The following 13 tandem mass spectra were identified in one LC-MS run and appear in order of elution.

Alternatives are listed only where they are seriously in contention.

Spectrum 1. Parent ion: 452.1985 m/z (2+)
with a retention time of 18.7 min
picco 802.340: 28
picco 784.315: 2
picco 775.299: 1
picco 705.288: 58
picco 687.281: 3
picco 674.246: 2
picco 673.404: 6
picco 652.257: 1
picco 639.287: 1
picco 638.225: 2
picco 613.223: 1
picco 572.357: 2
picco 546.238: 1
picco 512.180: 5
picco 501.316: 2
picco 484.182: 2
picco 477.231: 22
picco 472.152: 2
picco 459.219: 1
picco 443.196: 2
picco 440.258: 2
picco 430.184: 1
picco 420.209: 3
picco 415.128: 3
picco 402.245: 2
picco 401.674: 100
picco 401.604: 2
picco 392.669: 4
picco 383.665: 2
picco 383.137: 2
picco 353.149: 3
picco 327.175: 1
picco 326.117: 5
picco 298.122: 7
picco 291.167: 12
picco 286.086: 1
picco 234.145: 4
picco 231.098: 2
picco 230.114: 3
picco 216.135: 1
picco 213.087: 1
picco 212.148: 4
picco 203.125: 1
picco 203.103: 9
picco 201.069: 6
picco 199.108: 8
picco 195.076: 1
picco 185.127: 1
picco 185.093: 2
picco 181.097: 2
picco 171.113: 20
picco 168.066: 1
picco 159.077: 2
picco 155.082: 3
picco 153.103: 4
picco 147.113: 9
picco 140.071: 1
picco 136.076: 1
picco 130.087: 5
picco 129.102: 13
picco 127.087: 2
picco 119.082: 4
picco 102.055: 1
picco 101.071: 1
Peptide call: TPC[+125.0477]GEGSK [90%]
Protein's organism: Homo sapiens
Assignments:
- y1, 147.113
- y2, 234.145
- y3, 291.167
- y4, 420.209
- y5, 477.231
- y6, 705.288
- y6++, 353.149
- y7, 802.340
- y7++, 401.674
- b2, 199.108
- b4, 484.182
- b5, 613.223
- y1-H2O, 129.102
- y1-NH3, 130.087
- y2-H2O, 216.135
- y5-H2O, 459.219
- y5-H2O++, 230.114
- y6-H2O, 687.281
- y7-H2O++, 392.669
- b2-H2O, 181.097
- a2, 171.113
- precursor-H2O++, 443.196
- int(C[+125.0477]G), 286.086
- int(PC[+125.0477]-CO), 298.122
- int(PC[+125.0477]), 326.117
- int(PC[+125.0477]G), 383.137
- int(C[+125.0477]GE), 415.128
- int(C[+125.0477]GEG), 472.152
- int(PC[+125.0477]GE), 512.180
- Imm-E, 102.055

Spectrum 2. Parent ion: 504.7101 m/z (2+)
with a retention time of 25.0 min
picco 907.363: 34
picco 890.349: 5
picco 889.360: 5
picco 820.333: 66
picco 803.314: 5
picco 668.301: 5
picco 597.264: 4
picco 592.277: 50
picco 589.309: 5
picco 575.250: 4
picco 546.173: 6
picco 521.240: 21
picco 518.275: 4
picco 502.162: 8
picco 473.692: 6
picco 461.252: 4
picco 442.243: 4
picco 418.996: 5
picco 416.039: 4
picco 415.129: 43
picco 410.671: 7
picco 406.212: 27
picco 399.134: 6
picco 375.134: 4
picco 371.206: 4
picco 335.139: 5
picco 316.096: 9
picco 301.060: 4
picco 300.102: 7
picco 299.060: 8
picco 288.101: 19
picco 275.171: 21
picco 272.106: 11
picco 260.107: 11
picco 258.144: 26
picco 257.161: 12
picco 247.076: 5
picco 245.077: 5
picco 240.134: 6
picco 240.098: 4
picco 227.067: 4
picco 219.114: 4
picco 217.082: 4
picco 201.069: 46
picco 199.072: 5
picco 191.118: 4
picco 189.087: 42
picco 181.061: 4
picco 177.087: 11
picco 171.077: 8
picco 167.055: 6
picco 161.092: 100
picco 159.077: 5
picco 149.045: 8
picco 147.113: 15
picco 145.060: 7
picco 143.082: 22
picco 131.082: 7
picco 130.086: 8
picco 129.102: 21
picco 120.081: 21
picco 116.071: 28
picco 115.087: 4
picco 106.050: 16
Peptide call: TSC[+125.0477]ADMQK [90%]
Protein's organism: Homo sapiens
Assignments:
- y1, 147.113
- y2, 275.171
- y3, 406.212
- y4, 521.240
- y5, 592.277
- y6, 820.333
- y6++, 410.671
- y7, 907.363
- b2, 189.087
- y1-H2O, 129.102
- y1-NH3, 130.086
- y2-H2O, 257.161
- y2-NH3, 258.144
- y5-NH3, 575.250
- y6-NH3, 803.314
- y7-H2O, 889.360
- b2-H2O, 171.077
- b3-H2O, 399.134
- a2, 161.092
- int(DM), 247.076
- int(MQ), 260.107
- int(C[+125.0477]A-CO), 272.106
- int(SC[+125.0477]-CO), 288.101
- int(C[+125.0477]A), 300.102
- int(SC[+125.0477]), 316.096
- int(DMQ), 375.134
- int(C[+125.0477]AD), 415.129
- int(SC[+125.0477]AD), 502.162
- int(C[+125.0477]ADM), 546.173

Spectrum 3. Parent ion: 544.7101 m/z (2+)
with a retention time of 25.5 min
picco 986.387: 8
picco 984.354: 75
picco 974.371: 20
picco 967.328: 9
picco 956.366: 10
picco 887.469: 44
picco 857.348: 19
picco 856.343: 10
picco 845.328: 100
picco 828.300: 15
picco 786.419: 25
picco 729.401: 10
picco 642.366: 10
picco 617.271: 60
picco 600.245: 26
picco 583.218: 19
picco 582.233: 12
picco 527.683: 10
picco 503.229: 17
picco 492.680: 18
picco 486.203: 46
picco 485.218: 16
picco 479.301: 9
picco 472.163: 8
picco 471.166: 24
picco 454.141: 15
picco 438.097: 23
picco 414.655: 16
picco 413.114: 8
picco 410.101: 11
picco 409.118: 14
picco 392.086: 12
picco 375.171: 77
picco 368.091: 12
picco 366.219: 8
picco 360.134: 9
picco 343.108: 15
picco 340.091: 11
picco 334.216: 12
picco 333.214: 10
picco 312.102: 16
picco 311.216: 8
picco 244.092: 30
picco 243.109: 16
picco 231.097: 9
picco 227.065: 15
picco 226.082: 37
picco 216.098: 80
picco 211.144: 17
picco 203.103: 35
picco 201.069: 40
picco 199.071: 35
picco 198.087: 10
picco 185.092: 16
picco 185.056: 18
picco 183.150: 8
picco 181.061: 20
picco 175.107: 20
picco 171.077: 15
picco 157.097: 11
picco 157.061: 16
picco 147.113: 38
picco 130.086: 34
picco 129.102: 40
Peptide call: NEC[+125.0477]NQC[+125.0477]K [90%]
Protein's organism: Homo sapiens
Assignments:
- y1, 147.113
- y2, 375.171
- y3, 503.229
- y4, 617.271
- y5, 845.328
- y6, 974.371
- b2, 244.092
- y1-H2O, 129.102
- y1-NH3, 130.086
- y3-H2O, 485.218
- y3-NH3, 486.203
- y4-NH3, 600.245
- y5-NH3, 828.300
- y5-NH3++, 414.655
- y6-H2O, 956.366
- b2-H2O, 226.082
- b2-NH3, 227.065
- b3-H2O, 454.141
- a2, 216.098
- int(NQ), 243.109
- int(C[+125.0477]N), 343.108
- int(C[+125.0477]NQ), 471.166

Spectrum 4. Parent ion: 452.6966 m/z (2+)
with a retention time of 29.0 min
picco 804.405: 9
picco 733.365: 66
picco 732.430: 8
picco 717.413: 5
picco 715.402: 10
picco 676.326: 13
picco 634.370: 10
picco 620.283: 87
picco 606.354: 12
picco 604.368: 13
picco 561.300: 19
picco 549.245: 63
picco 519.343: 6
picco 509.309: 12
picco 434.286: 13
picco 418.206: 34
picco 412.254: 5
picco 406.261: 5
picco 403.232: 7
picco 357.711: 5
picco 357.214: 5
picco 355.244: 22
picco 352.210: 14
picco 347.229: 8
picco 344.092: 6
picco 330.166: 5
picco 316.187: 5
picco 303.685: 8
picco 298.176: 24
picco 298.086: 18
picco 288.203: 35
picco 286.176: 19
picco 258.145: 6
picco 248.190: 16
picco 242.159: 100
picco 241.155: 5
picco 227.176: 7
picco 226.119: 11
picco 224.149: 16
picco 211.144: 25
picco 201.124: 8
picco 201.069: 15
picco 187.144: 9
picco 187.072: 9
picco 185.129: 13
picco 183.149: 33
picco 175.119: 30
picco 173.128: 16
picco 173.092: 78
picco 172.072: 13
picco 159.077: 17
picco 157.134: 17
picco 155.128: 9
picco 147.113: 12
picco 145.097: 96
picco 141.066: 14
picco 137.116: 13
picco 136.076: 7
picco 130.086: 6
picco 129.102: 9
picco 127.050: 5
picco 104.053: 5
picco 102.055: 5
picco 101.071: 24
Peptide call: C[+125.0477]DSADLR [90%]
Protein's organism: Homo sapiens
Assignments:
- y1, 175.119
- y2, 288.203
- y3, 403.232
- y5, 561.300
- y6, 676.326
- b2, 344.092
- a1, 201.069
Further peaks fit a co-eluting peptide: TALAMGADR (2+, m/z 453.23): b2 173.092, b3 286.176, b4 357.214, y4 418.206, y5 549.245, y6 620.283, y7 733.365, y8 804.405

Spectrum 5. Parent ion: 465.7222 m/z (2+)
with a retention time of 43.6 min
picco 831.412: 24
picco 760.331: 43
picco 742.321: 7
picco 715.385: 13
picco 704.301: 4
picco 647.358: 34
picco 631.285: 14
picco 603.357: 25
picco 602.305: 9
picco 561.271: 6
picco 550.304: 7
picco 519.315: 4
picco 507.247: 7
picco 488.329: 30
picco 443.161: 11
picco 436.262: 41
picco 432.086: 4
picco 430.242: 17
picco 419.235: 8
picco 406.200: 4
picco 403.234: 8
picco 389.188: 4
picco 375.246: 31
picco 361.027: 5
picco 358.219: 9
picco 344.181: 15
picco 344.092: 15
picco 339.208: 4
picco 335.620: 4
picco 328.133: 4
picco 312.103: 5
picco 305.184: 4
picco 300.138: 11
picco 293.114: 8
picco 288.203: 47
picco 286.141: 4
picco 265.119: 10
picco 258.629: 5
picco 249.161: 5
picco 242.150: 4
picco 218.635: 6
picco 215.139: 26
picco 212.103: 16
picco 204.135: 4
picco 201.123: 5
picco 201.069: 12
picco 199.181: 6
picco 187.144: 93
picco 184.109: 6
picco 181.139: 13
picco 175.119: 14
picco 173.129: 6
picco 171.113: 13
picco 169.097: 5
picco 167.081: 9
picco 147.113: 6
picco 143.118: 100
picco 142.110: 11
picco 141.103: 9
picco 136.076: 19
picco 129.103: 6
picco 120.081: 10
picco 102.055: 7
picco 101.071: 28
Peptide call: GIEC[+125.0477]DIR [90%]
Protein's organism: Homo sapiens
Assignments:
- y1, 175.119
- y2, 288.203
- y3, 403.234
- y4, 631.285
- y5, 760.331
- b2, 171.113
- y5-H2O, 742.321
- a2, 143.118
- Imm-E, 102.055

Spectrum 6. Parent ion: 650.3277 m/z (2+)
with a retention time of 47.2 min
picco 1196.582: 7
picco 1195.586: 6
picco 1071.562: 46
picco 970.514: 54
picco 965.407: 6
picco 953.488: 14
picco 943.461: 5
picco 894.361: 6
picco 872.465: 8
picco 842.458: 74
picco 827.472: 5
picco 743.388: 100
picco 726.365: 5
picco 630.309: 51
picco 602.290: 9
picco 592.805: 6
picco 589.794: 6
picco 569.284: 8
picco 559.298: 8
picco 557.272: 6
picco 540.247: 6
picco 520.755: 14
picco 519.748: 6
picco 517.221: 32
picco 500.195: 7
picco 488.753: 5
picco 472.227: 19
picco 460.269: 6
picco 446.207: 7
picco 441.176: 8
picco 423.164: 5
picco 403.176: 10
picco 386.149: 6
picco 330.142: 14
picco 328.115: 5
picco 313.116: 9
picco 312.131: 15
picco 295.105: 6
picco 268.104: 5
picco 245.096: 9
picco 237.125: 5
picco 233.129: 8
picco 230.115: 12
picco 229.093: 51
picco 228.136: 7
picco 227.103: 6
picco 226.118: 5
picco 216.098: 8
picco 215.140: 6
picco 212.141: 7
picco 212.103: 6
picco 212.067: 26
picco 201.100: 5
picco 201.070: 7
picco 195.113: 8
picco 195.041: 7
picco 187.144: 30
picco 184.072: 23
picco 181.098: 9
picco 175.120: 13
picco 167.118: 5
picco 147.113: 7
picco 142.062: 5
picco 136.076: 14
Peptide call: NNTQVLINC[+125.0477]R [90%]
Protein's organism: Homo sapiens
Assignments:
- y1, 175.120
- y2, 403.176
- y3, 517.221
- y4, 630.309
- y5, 743.388
- y6, 842.458
- y7, 970.514
- y8, 1071.562
- b2, 229.093
- b3, 330.142
- b5, 557.272
- y2-NH3, 386.149
- y3-NH3, 500.195
- y5-NH3, 726.365
- y7-NH3, 953.488
- b2-NH3, 212.067
- b3-H2O, 312.131
- b3-NH3, 313.116
- b4-NH3, 441.176
- b5-NH3, 540.247
- a2, 201.100
- int(TQ-H2O), 212.103
- int(NT), 216.098
- int(QV), 228.136
- int(TQ), 230.115

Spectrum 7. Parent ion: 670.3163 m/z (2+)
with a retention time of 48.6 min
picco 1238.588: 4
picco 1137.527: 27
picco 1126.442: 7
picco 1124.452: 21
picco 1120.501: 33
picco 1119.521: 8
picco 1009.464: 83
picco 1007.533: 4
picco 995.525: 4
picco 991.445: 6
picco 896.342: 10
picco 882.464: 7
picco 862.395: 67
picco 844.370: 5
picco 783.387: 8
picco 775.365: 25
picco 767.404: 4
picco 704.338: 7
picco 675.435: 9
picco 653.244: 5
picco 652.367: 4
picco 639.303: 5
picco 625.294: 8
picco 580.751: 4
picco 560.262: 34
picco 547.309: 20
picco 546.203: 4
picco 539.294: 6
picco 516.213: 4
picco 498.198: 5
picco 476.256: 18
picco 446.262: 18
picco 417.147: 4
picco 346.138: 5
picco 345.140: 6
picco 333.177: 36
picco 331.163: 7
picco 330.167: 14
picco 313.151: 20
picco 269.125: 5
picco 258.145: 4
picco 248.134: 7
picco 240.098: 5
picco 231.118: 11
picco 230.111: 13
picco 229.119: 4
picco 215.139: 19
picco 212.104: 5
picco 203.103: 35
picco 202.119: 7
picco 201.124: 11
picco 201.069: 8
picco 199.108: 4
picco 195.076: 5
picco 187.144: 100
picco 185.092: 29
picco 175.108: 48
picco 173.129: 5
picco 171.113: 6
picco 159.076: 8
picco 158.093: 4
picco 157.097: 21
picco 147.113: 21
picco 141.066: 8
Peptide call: TTQFSC[+125.0477]TLGEK [90%]
Protein's organism: Homo sapiens
Assignments:
- y1, 147.113
- y3, 333.177
- y4, 446.262
- y5, 547.309
- y6, 775.365
- y7, 862.395
- y8, 1009.464
- y9, 1137.527
- y10, 1238.588
- b2, 203.103
- b3, 331.163
- y2-H2O, 258.145
- y8-H2O, 991.445
- y9-H2O, 1119.521
- y9-NH3, 1120.501
- y9-H2O++, 560.262
- b2-H2O, 185.092
- b3-H2O, 313.151
- a2, 175.108
- int(LG), 171.113
- int(TL-CO), 187.144
- int(TL), 215.139
- int(SC[+125.0477]T), 417.147

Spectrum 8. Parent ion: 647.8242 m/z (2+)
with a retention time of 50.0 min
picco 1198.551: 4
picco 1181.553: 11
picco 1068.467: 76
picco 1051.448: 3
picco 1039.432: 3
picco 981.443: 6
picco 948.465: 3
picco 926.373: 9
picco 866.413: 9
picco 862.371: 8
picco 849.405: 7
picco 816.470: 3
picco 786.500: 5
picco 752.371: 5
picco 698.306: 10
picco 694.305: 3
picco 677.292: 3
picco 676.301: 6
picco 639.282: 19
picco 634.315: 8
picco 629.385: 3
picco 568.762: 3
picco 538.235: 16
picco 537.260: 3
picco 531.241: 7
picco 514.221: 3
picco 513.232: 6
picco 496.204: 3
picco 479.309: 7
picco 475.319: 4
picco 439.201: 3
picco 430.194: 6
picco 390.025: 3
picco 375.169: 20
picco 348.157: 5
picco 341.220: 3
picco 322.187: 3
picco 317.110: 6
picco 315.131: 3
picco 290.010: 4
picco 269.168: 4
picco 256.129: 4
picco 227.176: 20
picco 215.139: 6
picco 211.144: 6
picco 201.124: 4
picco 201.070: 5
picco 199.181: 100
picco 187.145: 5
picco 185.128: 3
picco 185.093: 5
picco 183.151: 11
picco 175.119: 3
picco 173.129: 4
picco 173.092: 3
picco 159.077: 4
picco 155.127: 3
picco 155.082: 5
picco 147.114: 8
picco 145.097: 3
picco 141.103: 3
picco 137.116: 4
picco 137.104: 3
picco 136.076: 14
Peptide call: IISDNLTYC[+125.0477]K [90%]
Protein's organism: Homo sapiens
Assignments:
- y1, 147.114
- y2, 375.169
- y3, 538.235
- y4, 639.282
- y5, 752.371
- y6, 866.413
- y7, 981.443
- y8, 1068.467
- y9, 1181.553
- b2, 227.176
- y8-NH3, 1051.448
- a2, 199.181
- int(IS-CO), 173.129
- int(LT-CO), 187.145
- int(IS), 201.124
- int(LT), 215.139
- int(SDN), 317.110
- int(ISDN), 430.194
- Imm-Y, 136.076

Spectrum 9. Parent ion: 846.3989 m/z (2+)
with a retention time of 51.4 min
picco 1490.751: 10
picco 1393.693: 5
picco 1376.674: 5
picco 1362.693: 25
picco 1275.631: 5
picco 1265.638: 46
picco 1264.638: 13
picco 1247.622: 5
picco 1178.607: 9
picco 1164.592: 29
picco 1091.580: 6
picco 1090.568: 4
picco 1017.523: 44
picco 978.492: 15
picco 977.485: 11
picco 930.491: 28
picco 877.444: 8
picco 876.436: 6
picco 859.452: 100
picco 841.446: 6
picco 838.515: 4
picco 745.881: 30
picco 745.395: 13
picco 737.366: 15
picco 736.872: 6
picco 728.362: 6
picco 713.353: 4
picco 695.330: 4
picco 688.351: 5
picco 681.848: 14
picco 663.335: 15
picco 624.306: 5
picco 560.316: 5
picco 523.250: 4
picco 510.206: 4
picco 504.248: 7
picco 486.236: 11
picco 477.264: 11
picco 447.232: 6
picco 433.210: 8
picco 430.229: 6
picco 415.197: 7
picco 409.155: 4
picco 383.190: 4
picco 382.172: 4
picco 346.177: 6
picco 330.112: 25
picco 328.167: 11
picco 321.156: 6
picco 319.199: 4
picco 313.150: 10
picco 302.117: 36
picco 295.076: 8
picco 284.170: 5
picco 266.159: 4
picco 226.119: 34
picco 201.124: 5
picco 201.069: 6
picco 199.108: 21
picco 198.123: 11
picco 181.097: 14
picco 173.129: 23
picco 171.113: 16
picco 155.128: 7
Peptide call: TC[+125.0477]PTFSAPVGESATAK [90%]
Protein's organism: Homo sapiens
Assignments:
- y3, 319.199
- y5, 477.264
- y7, 663.335
- y9, 859.452
- y9++, 430.229
- y10, 930.491
- y11, 1017.523
- y12, 1164.592
- y13, 1265.638
- y14, 1362.693
- y14++, 681.848
- b2, 330.112
- y2-NH3, 201.124
- y9-H2O, 841.446
- y13-H2O, 1247.622
- b3-H2O, 409.155
- b4-H2O, 510.206
- a2, 302.117
- int(PT-CO), 171.113
- int(PT-H2O), 181.097
- int(PT), 199.108
- int(PTF-H2O), 328.167
- int(PTF), 346.177
- int(PTFS), 433.210
- int(PTFSA), 504.248

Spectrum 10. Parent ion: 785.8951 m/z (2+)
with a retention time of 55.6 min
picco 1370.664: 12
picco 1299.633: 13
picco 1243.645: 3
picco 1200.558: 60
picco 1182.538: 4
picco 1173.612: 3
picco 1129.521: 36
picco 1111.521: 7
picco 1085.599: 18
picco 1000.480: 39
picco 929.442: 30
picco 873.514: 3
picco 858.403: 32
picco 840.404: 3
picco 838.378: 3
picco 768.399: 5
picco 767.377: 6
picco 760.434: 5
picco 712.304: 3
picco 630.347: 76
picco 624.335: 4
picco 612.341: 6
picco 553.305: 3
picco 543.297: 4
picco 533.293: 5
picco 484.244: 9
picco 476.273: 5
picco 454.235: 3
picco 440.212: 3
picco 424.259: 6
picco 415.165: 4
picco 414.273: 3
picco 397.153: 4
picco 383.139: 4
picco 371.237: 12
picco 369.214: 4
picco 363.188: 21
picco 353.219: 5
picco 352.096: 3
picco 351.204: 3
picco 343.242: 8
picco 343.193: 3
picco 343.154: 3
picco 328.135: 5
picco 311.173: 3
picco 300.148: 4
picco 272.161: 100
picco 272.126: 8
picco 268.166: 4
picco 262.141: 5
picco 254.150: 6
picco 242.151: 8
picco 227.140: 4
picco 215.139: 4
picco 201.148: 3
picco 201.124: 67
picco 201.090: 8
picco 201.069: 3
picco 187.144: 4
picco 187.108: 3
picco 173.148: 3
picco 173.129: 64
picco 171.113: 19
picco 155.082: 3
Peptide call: SIAVAEAAC[+125.0477]PGITDK [90%]
Protein's organism: Homo sapiens
Assignments:
- y2, 262.141
- y3, 363.188
- y4, 476.273
- y5, 533.293
- y6, 630.347
- y7, 858.403
- y8, 929.442
- y9, 1000.480
- y10, 1129.521
- y11, 1200.558
- y12, 1299.633
- y13, 1370.664
- b2, 201.124
- b3, 272.161
- y6-H2O, 612.341
- y10-H2O, 1111.521
- y11-H2O, 1182.538
- b3-H2O, 254.150
- b4-H2O, 353.219
- b5-H2O, 424.259
- b6-H2O, 553.305
- b7-H2O, 624.335
- a2, 173.129
- int(PG), 155.082
- int(AV), 171.113
- int(IT-CO), 187.144
- int(IT), 215.139
- int(AVA), 242.151
- int(PGI), 268.166
- int(AEA), 272.126
- int(PGIT), 369.214
- int(C[+125.0477]PG), 383.139
- int(AC[+125.0477]P), 397.153
- int(PGITD), 484.244

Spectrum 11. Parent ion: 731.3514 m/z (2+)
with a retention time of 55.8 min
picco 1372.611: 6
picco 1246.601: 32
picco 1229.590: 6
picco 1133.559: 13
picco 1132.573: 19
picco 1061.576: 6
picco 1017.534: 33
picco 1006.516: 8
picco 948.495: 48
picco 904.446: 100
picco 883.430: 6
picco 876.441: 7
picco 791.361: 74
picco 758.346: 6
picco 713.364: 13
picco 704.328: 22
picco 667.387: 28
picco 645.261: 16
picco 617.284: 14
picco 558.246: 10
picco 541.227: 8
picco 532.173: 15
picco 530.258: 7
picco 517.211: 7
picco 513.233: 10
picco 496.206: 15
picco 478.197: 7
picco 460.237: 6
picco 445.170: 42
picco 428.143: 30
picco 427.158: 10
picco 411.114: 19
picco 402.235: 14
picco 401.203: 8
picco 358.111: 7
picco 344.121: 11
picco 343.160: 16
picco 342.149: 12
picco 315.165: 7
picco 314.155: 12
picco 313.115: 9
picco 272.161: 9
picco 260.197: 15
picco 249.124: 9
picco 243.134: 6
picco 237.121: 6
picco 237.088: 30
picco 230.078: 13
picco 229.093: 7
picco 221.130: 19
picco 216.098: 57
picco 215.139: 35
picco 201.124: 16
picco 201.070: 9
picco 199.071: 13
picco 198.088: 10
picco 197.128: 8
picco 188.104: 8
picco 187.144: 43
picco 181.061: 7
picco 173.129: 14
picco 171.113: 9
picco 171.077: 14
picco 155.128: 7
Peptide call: TNNDILSSC[+125.0477]EIK [90%]
Protein's organism: Homo sapiens
Assignments:
- y2, 260.197
- y5, 704.328
- y6, 791.361
- y7, 904.446
- y8, 1017.534
- y10, 1246.601
- b2, 216.098
- b4, 445.170
- b2-H2O, 198.088
- b2-NH3, 199.071
- b3-NH3, 313.115
- b4-H2O, 427.158
- b4-NH3, 428.143
- b5-NH3, 541.227
- a2, 188.104
- int(LS-CO), 173.129
- int(LS), 201.124
- int(EI-CO), 215.139
- int(NN), 229.093
- int(ND), 230.078
- int(EI), 243.134
- int(NDI), 343.160
- int(NND), 344.121
- int(SSC[+125.0477]E), 532.173

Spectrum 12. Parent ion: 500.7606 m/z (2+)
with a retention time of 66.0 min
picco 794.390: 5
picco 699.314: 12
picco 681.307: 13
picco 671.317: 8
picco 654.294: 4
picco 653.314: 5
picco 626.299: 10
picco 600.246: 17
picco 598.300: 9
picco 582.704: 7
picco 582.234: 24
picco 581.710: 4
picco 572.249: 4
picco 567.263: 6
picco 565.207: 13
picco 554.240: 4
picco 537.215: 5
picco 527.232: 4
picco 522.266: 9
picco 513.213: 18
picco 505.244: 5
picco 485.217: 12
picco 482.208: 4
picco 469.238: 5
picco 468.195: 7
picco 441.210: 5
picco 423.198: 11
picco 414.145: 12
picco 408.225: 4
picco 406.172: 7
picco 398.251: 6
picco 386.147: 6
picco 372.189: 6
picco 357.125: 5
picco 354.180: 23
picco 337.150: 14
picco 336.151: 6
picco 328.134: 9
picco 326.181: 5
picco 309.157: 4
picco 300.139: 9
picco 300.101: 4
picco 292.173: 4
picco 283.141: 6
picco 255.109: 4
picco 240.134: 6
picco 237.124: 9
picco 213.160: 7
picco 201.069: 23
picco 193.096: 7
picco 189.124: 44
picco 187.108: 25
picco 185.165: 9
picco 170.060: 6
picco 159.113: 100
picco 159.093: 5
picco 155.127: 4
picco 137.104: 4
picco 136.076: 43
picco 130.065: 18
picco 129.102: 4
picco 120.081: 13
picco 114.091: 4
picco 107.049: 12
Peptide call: SVGGAC[+125.0477]VLVA [90%]
Protein's organism: Homo sapiens
Assignments:
- y2, 189.124
- b2, 187.108
- b5, 372.189
- b6, 600.246
- b7, 699.314
- b4-H2O, 283.141
- b5-H2O, 354.180
- b6-H2O, 582.234
- b7-H2O, 681.307
- b8-H2O, 794.390
- a2, 159.113
- a6, 572.249
- a7, 671.317
- int(GAC[+125.0477]), 357.125
- int(GGAC[+125.0477]), 414.145

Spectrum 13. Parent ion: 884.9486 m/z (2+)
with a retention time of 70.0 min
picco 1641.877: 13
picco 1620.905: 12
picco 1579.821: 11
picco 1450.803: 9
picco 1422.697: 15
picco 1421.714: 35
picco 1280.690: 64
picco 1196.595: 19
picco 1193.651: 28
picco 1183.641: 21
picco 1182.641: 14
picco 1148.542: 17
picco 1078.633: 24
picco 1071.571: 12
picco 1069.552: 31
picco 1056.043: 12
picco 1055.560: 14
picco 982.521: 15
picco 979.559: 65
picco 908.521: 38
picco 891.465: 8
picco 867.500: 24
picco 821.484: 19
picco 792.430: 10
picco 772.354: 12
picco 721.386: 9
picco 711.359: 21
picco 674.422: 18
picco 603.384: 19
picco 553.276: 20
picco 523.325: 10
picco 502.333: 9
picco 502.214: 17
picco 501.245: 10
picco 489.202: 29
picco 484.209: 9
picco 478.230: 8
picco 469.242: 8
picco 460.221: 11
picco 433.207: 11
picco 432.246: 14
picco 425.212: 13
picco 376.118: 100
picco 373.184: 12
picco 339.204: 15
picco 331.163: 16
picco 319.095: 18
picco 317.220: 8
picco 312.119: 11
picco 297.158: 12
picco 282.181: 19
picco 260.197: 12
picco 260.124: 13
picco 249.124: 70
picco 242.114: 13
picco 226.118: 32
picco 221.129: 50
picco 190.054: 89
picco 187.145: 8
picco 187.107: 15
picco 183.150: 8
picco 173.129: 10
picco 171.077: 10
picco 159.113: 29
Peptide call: (+42.01)-M(+15.99)EGLSDVASFATK(+114.04)LK [98%]
Protein's organism: Homo sapiens
Assignments:
- y2, 260.197
- y3, 502.333
- y4, 603.384
- y5, 674.422
- y6, 821.484
- y7, 908.521
- y8, 979.559
- y9, 1078.633
- y10, 1193.651
- y11, 1280.690
- y13, 1450.803
- y14, 1579.821
- b1, 190.054
- b2, 319.095
- b3, 376.118
- b4, 489.202
- b3-CH4SO, 312.119

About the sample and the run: The sample analysed here came from Homo sapiens. Conditions of this sample: strain: HAP1; material: cells; dose: 5 µM; time: 4 hours; extract: diGly (ubiquitin remnant) peptide enrichment. The digest was prepared with trypsin. Run on Q Exactive Plus, fragmented with HCD.